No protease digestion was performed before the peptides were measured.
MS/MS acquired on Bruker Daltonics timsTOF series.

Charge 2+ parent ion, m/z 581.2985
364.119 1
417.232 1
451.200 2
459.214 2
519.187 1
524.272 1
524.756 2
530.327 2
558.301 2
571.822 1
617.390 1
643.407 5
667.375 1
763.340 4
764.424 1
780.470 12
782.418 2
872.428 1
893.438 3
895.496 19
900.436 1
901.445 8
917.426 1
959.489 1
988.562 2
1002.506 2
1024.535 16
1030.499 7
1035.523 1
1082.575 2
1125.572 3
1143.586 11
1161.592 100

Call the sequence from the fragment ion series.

Neutral mass 1160.582 Da (precursor m/z 581.2985, 2+).

y ladder from the C-terminus, baseline water + proton = 19.018:
y 530.327: +511.309 = a stretch of undetermined residues
y 643.407: +113.080 = L/I
y 780.470: +137.063 = H
y 895.496: +115.026 = D
y 1024.535: +129.039 = E
Between the last y ion and the whole peptide (MH+): 137.05 = H

b ladder (N-terminus first), start = proton (1.007):
b 519.187: +518.180 = a stretch of undetermined residues
b 917.426: +398.239 = a stretch of undetermined residues
b 1030.499: +113.073 = L/I
The whole peptide (MH+ - H2O) lies 113.08 above the last b ion, matching L/I

Joining the ladders at b 917.426 and y 530.327: 285.16 = a mass that would fit E + R, or V + W

These singly charged ions give only part of the sequence: HEDHL<285.16>LL. Leu and Ile weigh the same, so both are written L.

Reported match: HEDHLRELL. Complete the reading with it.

Gap 285.16 -> RE (285.144)
Whole peptide: calculated 1160.594 Da, measured 1160.582.

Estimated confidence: 99%
Ion assignments: y4 = 530.327 | y5 +L = 643.407 | y6 +H = 780.470 | y7 +D = 895.496 | y8 +E = 1024.535 | b4 = 519.187 | b7 +LRE = 917.426 | b7++ = 459.214 | b8 +L = 1030.499 | b3-H2O = 364.119 | a8 = 1002.506 | precursor = 1161.592